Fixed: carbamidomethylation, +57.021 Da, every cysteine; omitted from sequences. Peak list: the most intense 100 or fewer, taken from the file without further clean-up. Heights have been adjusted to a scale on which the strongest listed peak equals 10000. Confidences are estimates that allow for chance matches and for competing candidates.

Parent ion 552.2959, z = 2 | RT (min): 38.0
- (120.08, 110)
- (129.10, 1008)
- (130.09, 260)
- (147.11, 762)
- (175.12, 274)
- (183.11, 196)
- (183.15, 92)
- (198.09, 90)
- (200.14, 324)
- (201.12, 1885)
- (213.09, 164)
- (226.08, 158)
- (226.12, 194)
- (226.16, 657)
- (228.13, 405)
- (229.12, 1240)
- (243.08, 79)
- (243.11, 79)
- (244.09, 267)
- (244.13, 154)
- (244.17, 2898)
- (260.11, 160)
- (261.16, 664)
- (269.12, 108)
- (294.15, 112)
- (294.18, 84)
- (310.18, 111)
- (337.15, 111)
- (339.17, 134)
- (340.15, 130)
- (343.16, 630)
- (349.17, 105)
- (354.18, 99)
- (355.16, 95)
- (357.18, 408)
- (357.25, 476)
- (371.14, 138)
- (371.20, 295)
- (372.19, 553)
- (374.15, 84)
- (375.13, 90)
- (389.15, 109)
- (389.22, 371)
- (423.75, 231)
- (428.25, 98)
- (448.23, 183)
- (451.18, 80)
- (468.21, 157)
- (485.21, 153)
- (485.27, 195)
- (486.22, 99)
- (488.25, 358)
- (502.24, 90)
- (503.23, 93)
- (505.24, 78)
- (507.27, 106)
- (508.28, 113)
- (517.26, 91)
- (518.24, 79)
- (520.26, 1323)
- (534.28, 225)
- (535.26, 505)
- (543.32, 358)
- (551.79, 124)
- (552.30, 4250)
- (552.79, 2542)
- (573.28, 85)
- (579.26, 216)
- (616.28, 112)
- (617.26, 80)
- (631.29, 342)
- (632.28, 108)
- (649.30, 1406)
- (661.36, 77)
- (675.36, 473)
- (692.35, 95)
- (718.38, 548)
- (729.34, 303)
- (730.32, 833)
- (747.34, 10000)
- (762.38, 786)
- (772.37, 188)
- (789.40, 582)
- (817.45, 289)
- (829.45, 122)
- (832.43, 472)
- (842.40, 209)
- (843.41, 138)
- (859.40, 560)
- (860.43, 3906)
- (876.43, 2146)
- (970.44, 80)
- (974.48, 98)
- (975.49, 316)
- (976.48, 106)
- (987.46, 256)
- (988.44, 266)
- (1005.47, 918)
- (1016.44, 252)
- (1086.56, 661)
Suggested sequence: RYQSPDLPK, probability 99%
Calculated monoisotopic mass: 1102.5771 Da
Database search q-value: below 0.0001
Neutral mass: 1102.577 Da
Order taken from the database: R1-Q3, P5-D6
Peak labels: y1 = 147.11 | y2 = 244.17 | y3 = 357.25 | b3 = 448.23 | b4 = 535.26 | b6 = 747.34 | b7 = 860.43 | y1-H2O = 129.10 | y1-NH3 = 130.09 | y2-H2O = 226.16 | b4-H2O = 517.26 | b4-NH3 = 518.24 | b6-H2O = 729.34 | b6-NH3 = 730.32 | a4 = 507.27 | a7 = 832.43 | PD internal = 213.09
Likely also present: VENLEMQNK, 2+, precursor 552.77. Ions: b2 = 229.12 | y2 = 261.16 | b3 = 343.16 | y3 = 389.22 | y4 = 520.26 | y5 = 649.30 | y6 = 762.38 | y7 = 876.43 | y8 = 1005.47

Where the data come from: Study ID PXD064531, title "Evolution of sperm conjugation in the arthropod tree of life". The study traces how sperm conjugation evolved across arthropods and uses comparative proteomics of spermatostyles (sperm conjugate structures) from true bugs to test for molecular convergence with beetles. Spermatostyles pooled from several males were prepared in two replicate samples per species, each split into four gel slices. Recorded for this sample: organism: Cuerna striata; material: spermatostyles (pooled from several males); extract: SDS-PAGE gel slice, in-gel tryptic digest; fraction: gel slice 2. Proteins were cut into peptides with trypsin. Tandem mass spectra were obtained on Orbitrap Fusion Lumos.